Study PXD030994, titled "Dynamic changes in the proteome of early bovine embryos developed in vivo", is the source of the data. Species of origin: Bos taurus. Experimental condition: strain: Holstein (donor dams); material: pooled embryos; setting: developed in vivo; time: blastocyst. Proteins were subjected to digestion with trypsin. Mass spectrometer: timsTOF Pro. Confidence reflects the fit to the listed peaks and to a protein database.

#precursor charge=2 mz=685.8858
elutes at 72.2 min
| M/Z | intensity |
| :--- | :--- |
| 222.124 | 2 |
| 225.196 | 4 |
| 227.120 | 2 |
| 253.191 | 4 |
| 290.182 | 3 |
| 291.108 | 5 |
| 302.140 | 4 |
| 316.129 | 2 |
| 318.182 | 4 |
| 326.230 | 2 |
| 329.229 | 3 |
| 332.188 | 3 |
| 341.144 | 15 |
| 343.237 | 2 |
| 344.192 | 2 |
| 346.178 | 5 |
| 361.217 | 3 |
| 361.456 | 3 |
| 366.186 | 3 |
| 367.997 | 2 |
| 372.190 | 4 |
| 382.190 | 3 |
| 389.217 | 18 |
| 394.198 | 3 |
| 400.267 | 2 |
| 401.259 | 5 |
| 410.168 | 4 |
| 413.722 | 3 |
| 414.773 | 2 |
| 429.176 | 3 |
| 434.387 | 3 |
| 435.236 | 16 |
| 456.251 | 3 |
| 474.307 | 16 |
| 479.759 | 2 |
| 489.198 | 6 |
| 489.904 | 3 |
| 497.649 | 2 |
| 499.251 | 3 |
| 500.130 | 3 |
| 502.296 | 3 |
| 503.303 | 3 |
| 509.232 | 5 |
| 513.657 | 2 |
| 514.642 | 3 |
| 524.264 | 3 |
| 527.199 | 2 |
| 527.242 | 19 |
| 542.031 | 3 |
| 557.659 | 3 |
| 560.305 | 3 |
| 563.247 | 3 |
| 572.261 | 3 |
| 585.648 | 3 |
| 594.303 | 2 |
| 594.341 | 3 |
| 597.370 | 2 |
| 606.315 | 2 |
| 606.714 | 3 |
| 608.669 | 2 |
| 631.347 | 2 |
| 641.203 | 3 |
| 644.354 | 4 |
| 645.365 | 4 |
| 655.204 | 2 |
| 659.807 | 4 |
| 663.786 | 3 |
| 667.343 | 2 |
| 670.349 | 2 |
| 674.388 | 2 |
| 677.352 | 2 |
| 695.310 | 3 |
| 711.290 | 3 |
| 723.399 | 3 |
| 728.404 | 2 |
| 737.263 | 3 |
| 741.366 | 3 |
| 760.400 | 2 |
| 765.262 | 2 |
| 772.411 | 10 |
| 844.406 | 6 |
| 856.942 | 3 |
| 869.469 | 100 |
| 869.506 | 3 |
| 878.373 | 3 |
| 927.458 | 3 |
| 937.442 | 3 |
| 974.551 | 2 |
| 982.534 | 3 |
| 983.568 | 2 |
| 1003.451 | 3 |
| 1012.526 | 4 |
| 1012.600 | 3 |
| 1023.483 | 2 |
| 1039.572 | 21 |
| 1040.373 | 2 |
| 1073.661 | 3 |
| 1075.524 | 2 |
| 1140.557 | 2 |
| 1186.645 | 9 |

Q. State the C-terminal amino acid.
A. Lysine [K].

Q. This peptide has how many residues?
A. Its length is 14 residues.

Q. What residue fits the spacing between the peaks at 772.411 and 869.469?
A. The residue matching the gap of 97.058 is proline (P), residue mass 97.053.

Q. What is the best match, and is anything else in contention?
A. AIFGLPGADSVPVK
Confidence: confident
Close rivals: none

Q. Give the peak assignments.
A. y3 = 343.237, y6 = 644.354, y8 = 772.411, y9 = 869.469, y9 2+ = 435.236, y10 = 982.534, y11 = 1039.572, y12 = 1186.645, b4 = 389.217, b5 = 502.296, a5 = 474.307, int(IFG) = 318.182, int(PGAD) = 341.144, int(PGADSV) = 527.242

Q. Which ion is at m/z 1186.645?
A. For m/z 1186.645, the assignment is y12: the last 12 residues (FGLPGADSVPVK), charge 1+.

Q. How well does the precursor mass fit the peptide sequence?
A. The deviation from the calculated m/z of 685.8876 is -2.6 ppm.

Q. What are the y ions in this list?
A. y3, y6, y8, y9, y10, y11 and y12.